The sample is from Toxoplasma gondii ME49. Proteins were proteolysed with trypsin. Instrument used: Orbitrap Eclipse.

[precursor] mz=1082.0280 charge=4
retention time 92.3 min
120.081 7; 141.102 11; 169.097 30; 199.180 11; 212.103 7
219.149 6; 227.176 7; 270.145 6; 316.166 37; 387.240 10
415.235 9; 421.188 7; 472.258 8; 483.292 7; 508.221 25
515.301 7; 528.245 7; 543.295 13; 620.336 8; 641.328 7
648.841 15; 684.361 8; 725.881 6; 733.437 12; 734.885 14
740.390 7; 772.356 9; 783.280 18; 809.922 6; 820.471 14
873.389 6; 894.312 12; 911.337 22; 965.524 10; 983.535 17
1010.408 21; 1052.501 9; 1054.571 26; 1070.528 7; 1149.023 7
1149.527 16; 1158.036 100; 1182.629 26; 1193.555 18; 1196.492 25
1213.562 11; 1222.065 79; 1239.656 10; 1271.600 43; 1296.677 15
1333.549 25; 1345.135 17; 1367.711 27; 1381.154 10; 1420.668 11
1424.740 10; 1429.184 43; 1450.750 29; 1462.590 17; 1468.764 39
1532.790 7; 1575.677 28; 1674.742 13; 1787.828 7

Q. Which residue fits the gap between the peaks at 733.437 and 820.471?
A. Subtraction gives 87.034, which matches the residue mass of serine (S) (87.032).

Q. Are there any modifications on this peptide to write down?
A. Yes, the peptide has carbamidomethylation on C34 and carbamidomethylation on C37.

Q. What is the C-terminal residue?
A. Lysine, i.e. K.

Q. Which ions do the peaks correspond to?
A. 421.188 y3; 508.221 y4; 783.280 y6; 911.337 y7; 1010.408 y8; 1196.492 y9; 1333.549 y10; 1462.590 y11; 1575.677 y12; 1674.742 y13; 1787.828 y14; 1158.036 y19^2; 772.356 y19^3; 1193.555 y20^2; 1222.065 y21^2; 1271.600 y22^2; 1345.135 y23^2; 1429.184 y25^2; 227.176 b2; 483.292 b4; 733.437 b6; 820.471 b7; 983.535 b8; 1054.571 b9; 1182.629 b10; 1239.656 b11; 620.336 b11^2; 1296.677 b12; 648.841 b12^2; 1367.711 b13; 684.361 b13^2; 1468.764 b14; 734.885 b14^2; 894.312 y7-NH3; 1149.023 y19-H2O^2; 1149.527 y19-NH3^2; 1213.562 y21-NH3^2; 1420.668 y25-NH3^2; 965.524 b8-H2O; 1450.750 b14-H2O; 725.881 b14-H2O^2; 809.922 b16-H2O^2; 199.180 a2; 141.102 internal-PA-CO; 169.097 internal-PA; 212.103 internal-PN; 270.145 internal-ATP; 316.166 internal-PAF; 415.235 internal-PAFV; 472.258 internal-PAFVG; 528.245 internal-PNSTQ; 543.295 internal-PAFVGA; 641.328 internal-PNSTQL; 120.081 immonium F

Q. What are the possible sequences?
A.
1) LLQQIHSYAQGGATPAFVGAPNSTQLVLEHWVQC(+57.02)DSC(+57.02)NK | high

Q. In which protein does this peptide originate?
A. CW-type Zinc Finger protein (TGME49_232370, A0A125YTJ6), residues 351 to 389.

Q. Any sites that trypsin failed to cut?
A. The peptide contains none.